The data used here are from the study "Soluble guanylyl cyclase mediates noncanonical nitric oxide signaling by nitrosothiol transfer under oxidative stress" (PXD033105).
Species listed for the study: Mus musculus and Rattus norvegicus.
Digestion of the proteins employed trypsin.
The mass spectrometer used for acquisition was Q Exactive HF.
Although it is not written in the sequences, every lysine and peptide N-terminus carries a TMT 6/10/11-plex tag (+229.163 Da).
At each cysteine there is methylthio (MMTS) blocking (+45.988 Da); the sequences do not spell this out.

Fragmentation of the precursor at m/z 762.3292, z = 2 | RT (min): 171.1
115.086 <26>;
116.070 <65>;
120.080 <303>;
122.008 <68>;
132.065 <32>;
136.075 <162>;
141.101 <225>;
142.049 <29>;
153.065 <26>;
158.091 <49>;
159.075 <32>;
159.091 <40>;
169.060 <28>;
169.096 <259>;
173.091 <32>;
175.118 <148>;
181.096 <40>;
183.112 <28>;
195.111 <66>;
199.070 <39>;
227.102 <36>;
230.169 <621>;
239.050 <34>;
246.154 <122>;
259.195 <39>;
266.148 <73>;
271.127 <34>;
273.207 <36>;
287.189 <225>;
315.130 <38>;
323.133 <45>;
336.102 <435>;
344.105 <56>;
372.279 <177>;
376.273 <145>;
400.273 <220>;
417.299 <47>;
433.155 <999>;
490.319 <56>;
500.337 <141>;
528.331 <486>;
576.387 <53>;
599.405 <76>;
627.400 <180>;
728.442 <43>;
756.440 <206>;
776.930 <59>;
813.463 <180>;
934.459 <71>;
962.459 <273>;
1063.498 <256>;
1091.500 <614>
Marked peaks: 433.155: y4, 230.169: intact tag, 1091.500: b8, 528.331: b3, 336.102: y3, 962.459: b7, 169.096: int. PA, 1063.498: a8, 287.189: b1, 141.101: int. PA-CO, 400.273: b2, 756.440: b5, 813.463: b6, 627.400: b4, 372.279: a2, 500.337: a3, 599.405: a4, 266.148: int. PPA, 934.459: a7, 195.111: int. PP, 728.442: a5, 259.195: a1, 227.102: int. EP, 239.050: y2
Sequences that fit:
* GLQVEGCEPPAC	0.99
Modified residues: only the fixed ones
Formula: C59[13C]4H103N14[15N]O20S4
Intensity explained: 76%
Cleavages seen: 10 of 11
Source protein: Thimet oligopeptidase (Thop1, P24155)
Organism: Rattus norvegicus
Neutral mass: 1522.644 Da
Residues the ladder does not order: A11-C12